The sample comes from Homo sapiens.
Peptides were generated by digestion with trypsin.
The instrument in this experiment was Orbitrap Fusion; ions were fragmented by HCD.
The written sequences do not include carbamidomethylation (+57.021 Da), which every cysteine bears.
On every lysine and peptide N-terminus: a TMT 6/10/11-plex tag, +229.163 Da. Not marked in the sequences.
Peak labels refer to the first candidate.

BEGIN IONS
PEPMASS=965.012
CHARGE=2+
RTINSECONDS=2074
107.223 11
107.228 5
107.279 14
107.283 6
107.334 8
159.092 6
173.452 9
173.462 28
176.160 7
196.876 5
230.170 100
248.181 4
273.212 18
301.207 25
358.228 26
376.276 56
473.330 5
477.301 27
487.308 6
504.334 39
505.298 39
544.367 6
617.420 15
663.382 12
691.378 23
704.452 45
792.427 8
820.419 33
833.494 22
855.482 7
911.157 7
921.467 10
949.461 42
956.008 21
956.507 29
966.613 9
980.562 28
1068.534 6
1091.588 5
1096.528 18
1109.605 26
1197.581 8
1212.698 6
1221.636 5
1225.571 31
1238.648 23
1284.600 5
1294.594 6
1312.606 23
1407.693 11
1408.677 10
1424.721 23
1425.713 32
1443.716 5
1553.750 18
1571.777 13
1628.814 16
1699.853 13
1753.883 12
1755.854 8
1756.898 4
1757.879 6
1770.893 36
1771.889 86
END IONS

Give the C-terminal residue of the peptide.
Residue: lysine (K).

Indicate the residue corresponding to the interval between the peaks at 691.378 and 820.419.
Spacing 129.041 -> glutamate (E), residue mass 129.043.

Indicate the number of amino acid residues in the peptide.
A total of 12 residues.

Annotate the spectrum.
immonium W = 159.092; whole tag = 230.170; a(1) = 273.212; b(1) = 301.207; b(2) = 358.228; y(1) = 376.276; a(3) = 477.301; y(2)-NH3 = 487.308; y(2) = 504.334; b(3) = 505.298; y(3) = 617.420; a(4) = 663.382; b(4) = 691.378; y(4) = 704.452; a(5) = 792.427; b(5) = 820.419; y(5) = 833.494; a(6) = 921.467; b(6) = 949.461; precursor-H2O++ = 956.008; precursor-NH3++ = 956.507; y(6) = 980.562; a(7) = 1068.534; y(7)-H2O = 1091.588; b(7) = 1096.528; y(7) = 1109.605; a(8) = 1197.581; b(8) = 1225.571; y(8) = 1238.648; b(9)-H2O = 1294.594; b(9) = 1312.606; y(9) = 1424.721; y(9) isotope = 1425.713; b(11) = 1553.750; y(11) = 1628.814

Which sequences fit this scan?
AGFWEEFESLQK - 99%

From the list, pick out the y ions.
y1, y2, y3, y4, y5, y6, y7, y8, y9 and y11.

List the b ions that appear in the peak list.
b1, b2, b3, b4, b5, b6, b7, b8, b9 and b11.

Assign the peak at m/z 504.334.
Peak m/z 504.334 -> y(2): the last 2 residues (QK), charge 1+.